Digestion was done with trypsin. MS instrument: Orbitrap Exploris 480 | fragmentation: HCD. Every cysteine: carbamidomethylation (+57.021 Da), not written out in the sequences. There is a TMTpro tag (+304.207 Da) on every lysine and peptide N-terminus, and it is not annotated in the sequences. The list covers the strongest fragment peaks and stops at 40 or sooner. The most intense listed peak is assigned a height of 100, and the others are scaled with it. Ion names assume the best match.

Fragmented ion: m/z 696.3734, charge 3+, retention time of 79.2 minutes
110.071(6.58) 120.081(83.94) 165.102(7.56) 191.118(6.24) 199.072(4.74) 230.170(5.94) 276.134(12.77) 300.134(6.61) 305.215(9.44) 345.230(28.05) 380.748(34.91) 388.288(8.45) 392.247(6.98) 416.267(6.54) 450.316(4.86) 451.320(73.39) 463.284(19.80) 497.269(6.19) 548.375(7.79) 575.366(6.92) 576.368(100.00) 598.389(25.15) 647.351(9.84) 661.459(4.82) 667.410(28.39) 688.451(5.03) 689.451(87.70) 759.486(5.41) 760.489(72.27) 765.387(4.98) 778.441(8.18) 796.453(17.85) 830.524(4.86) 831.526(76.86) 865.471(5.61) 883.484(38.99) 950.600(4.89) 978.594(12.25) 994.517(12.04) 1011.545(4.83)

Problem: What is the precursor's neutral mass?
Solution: Neutral mass: 2086.098 Da; formula: (m/z − 1.00728) × 3.

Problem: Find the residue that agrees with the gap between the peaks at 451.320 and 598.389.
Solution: A gap of 147.069 fits phenylalanine (F), residue mass 147.068.

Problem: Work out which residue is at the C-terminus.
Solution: K = lysine.

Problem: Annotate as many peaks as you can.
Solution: [(451.320, "y_1 +K"), (598.389, "y_2 +F"), (765.387, "y_3 +S[Phospho]"), (392.247, "b_1 +S"), (463.284, "b_2 +A"), (576.368, "b_3 +L"), (689.451, "b_4 +L"), (760.489, "b_5 +A"), (831.526, "b_6 +A"), (978.594, "b_7 +F"), (667.410, "y_3-H3PO4"), (796.453, "y_4-H3PO4"), (883.484, "y_5-H3PO4"), (1011.545, "y_6-H3PO4"), (548.375, "a_3"), (661.459, "a_4"), (950.600, "a_7"), (276.134, "internal FQ"), (120.081, "imm(F)"), (305.215, "intact tag")]

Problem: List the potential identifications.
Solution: SALLAAFQSES[Phospho]FK
P(correct): 99%

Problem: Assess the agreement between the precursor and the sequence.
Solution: Calc. m/z 696.3738, error -0.6 ppm.